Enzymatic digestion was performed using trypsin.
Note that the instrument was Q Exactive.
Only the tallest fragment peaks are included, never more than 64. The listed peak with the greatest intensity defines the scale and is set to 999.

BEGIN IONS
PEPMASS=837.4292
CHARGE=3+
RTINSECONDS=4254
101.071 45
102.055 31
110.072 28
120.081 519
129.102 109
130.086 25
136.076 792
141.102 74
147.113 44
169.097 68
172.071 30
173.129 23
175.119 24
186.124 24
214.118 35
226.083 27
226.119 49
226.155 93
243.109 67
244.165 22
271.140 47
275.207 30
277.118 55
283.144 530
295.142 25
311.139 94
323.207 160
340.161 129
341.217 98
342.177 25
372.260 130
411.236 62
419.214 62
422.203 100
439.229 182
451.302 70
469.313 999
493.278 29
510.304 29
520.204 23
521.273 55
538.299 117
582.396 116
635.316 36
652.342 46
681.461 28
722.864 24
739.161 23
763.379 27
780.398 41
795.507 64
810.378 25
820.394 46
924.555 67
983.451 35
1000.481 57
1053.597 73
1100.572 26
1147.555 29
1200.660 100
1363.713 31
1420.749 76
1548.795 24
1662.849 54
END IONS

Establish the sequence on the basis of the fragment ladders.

The precursor m/z of 837.4292 at charge 3+ translates to a neutral mass of 2509.266 Da.

y ions, from the C-terminus, starting at water plus a proton (19.018):
y1 147.113: +128.095 = K
y2 275.207: +128.094 = K
y3 372.260: +97.053 = P
y4 469.313: +97.053 = P
y5 582.396: +113.083 = L/I
y6 681.461: +99.065 = V
y7 795.507: +114.046 = N
y8 924.555: +129.048 = E
y9 1053.597: +129.042 = E
y10 1200.660: +147.063 = F
y11 1363.713: +163.053 = Y
y12 1420.749: +57.036 = G
y13 1548.795: +128.046 = Q
y14 1662.849: +114.054 = N
What is left from the last y ion to MH+: 847.42 = a gap, left open

The b ions, taken from the N-terminus, build up from a proton (1.007):
b2 311.139: +310.132 = a mass that would fit F + Y
b 1147.555: +836.416 = a gap, left open

The complement of y 1662.849 lies 537.29 from b 311.139: a gap, left open

Combined: <310.132><537.29>NQGYFEENVLPPKK. These steps give only the mass of each gap. Mass does not tell L from I, so L stands for either.

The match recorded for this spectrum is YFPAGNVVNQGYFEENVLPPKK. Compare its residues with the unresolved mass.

YF weighs 310.132, for the gap of 310.132.
PAGNVV weighs 537.291, for the gap of 537.29.
The whole peptide comes to 2509.264 Da, against 2509.266 measured.

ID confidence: 99%
Ions assigned:
147.113,y1
275.207,y2
372.260,y3
469.313,y4
582.396,y5
681.461,y6
795.507,y7
924.555,y8
1053.597,y9
1200.660,y10
1363.713,y11
1420.749,y12
1548.795,y13
1662.849,y14
1100.572,y20(2+)
311.139,b2
1147.555,b11
129.102,y1-H2O
130.086,y1-NH3
451.302,y4-H2O
283.144,a2
141.102,internal-PA-CO
169.097,internal-PA
172.071,internal-GN
186.124,internal-NV-CO
214.118,internal-NV
226.119,internal-PAG
226.155,internal-PK
243.109,internal-NQ
271.140,internal-GNV
277.118,internal-FE
323.207,internal-PPK
340.161,internal-PAGN
342.177,internal-VNQ
439.229,internal-PAGNV
520.204,internal-FEEN
538.299,internal-PAGNVV
101.071,imm Q
102.055,imm E
120.081,imm F
136.076,imm Y